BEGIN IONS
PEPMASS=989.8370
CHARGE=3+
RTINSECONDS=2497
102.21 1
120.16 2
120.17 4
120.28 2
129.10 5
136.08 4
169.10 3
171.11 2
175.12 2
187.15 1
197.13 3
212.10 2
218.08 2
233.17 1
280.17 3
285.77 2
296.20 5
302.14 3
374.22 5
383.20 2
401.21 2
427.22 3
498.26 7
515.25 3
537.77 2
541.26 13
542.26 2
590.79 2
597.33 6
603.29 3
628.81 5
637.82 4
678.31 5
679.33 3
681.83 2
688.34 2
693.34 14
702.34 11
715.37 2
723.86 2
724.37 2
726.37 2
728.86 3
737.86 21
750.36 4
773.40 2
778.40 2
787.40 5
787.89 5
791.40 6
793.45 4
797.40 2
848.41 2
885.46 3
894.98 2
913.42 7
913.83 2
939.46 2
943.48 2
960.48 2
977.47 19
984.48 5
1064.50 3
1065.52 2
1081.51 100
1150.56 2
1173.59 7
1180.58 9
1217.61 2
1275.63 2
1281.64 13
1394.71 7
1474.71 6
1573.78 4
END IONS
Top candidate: KDAEAYLGEPVTEAVITVPAYFNDAQR
Reliability: 99%
Formula: C133H203N33O44 | Monoisotopic mass: 2966.4662 Da | Backbone bonds with an ion: 20 of 26 | Residues whose order the peaks leave open: K1-A5, N23-D24, A25-Q26
Assignments:
m/z 175.12: y(1)+
m/z 374.22: y(3)+
m/z 603.29: y(5)+
m/z 750.36: y(6)+
m/z 913.42: y(7)+
m/z 984.48: y(8)+
m/z 1081.51: y(9)+
m/z 541.26: y(9)++
m/z 1180.58: y(10)+
m/z 590.79: y(10)++
m/z 1281.64: y(11)+
m/z 1394.71: y(12)+
m/z 515.25: b(5)+
m/z 678.31: b(6)+
m/z 791.40: b(7)+
m/z 848.41: b(8)+
m/z 977.47: b(9)+
m/z 537.77: b(10)++
m/z 1173.59: b(11)+
m/z 637.82: b(12)++
m/z 702.34: b(13)++
m/z 1474.71: b(14)+
m/z 737.86: b(14)++
m/z 1573.78: b(15)+
m/z 787.40: b(15)++
m/z 1064.50: y(9)-NH3+
m/z 773.40: b(7)-H2O+
m/z 628.81: b(12)-H2O++
m/z 693.34: b(13)-H2O++
m/z 728.86: b(14)-H2O++
m/z 778.40: b(15)-H2O++
m/z 885.46: b(17)-H2O++
m/z 169.10: PA internal
m/z 171.11: LG internal
m/z 197.13: PV internal
m/z 302.14: TEA internal
m/z 383.20: GEPV internal
m/z 401.21: VTEA internal
m/z 427.22: EPVT internal
m/z 597.33: PVTEAV internal
m/z 136.08: imm(Y)

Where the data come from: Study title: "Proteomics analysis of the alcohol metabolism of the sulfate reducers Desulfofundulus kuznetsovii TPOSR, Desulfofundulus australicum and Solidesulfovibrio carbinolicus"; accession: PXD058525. Conditions of this sample: material: cells; genotype: wild type; treatment: electron donor: methanol; dose: 20 mM; medium: sulfate basal medium with cobalt and vitamin B12; time: mid-exponential phase. Protein digestion was performed with trypsin. For these measurements the instrument was Orbitrap Exploris 480 and fragmentation was done by HCD.